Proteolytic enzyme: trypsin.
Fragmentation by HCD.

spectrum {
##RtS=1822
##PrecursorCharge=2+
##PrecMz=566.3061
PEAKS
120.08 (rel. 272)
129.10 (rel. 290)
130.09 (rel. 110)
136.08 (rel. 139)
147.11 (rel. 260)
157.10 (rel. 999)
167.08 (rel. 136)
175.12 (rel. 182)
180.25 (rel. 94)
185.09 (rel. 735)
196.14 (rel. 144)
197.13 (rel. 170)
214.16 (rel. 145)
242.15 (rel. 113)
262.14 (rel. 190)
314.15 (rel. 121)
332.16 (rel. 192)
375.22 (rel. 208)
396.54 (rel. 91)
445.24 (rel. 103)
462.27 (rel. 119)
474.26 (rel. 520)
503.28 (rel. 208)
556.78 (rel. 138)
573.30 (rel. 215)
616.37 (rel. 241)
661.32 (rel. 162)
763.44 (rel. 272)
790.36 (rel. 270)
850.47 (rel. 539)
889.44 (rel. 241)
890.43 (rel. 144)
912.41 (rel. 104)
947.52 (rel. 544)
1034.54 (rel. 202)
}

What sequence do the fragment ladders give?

The 2+ precursor ion, m/z 566.3061, has neutral mass 1130.598 Da.

y series | from C-terminus | start H2O + H+ (19.018):
y1 147.11: +128.09 = K
y2 262.14: +115.03 = D
y3 375.22: +113.08 = L/I
y4 503.28: +128.06 = Q
y5 616.37: +113.09 = L/I
y6 763.44: +147.07 = F
y7 850.47: +87.03 = S
y8 947.52: +97.05 = P
y9 1034.54: +87.02 = S
Step from the last y ion to MH+: 97.06 = P

Assigned peptide PSPSFIQIDK, theoretical mass 1130.597 Da. The mass differences alone cannot distinguish L from I.

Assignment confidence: 99%
Marked peaks:
ion	m/z
imm F	120.08
y(1)-H2O	129.10
y(1)-NH3	130.09
y(1)	147.11
a(2)	157.10
b(2)-H2O	167.08
b(2)	185.09
int. IQ-CO	214.16
int. IQ	242.15
y(2)	262.14
int. PSF-H2O	314.15
int. PSF	332.16
y(3)	375.22
int. PSFI	445.24
y(8) 2+	474.26
y(4)	503.28
y(5)	616.37
y(6)	763.44
y(7)	850.47
y(8)	947.52
y(9)	1034.54